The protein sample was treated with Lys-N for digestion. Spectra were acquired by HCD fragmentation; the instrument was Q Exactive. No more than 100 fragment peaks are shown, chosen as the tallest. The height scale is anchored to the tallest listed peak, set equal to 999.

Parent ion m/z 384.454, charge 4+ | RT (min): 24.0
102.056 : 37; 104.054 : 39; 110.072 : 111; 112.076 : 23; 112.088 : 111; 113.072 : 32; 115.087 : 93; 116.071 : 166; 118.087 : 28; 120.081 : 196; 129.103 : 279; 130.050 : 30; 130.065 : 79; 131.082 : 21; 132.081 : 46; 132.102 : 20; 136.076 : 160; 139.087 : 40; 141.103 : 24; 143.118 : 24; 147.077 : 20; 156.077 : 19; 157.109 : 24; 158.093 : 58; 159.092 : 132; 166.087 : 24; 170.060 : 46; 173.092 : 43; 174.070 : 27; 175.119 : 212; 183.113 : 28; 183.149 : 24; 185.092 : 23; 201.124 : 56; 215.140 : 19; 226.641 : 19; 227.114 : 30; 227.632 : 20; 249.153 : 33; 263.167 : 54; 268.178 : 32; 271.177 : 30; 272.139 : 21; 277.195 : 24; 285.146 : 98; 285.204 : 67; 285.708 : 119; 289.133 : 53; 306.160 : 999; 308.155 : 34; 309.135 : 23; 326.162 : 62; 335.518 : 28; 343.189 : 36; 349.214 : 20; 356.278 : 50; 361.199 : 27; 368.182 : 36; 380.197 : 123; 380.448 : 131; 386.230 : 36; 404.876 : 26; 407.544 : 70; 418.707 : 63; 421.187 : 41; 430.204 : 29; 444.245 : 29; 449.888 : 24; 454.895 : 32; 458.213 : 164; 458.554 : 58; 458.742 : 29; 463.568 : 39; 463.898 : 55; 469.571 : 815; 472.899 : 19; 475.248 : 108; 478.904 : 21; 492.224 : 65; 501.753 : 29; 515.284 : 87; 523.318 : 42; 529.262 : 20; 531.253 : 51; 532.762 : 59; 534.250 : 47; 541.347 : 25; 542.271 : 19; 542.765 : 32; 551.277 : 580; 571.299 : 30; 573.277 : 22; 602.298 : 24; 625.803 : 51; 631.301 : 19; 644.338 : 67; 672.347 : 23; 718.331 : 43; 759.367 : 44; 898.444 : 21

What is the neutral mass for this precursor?
It comes to 1533.787 Da, via (m/z − 1.00728) × 4.

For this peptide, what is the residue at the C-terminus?
That is arginine (R).

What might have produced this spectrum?
KWRDLTSRADMR 0.99

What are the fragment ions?
104.054 -> M immonium | 112.088 -> R-NH3 immonium | 157.109 -> y1-H2O | 158.093 -> b2++ | 159.092 -> W immonium | 175.119 -> y1 | 215.140 -> LT internal | 227.632 -> b3-NH3++ | 285.146 -> b4-NH3++ | 289.133 -> y2-NH3 | 306.160 -> y2 | 343.189 -> WR internal | 368.182 -> y6++ | 380.197 -> precursor-NH3++++ | 380.448 -> precursor-NH3++++ iso1 | 407.544 -> y10+++ | 418.707 -> y7++ | 421.187 -> y3 | 430.204 -> SRAD internal | 444.245 -> b7++ | 458.213 -> WRD internal | 469.571 -> y11+++ | 475.248 -> y8++ | 492.224 -> y4 | 532.762 -> y9++ | 571.299 -> WRDL internal | 602.298 -> y10-NH3++ | 631.301 -> y5-NH3 | 718.331 -> y6-NH3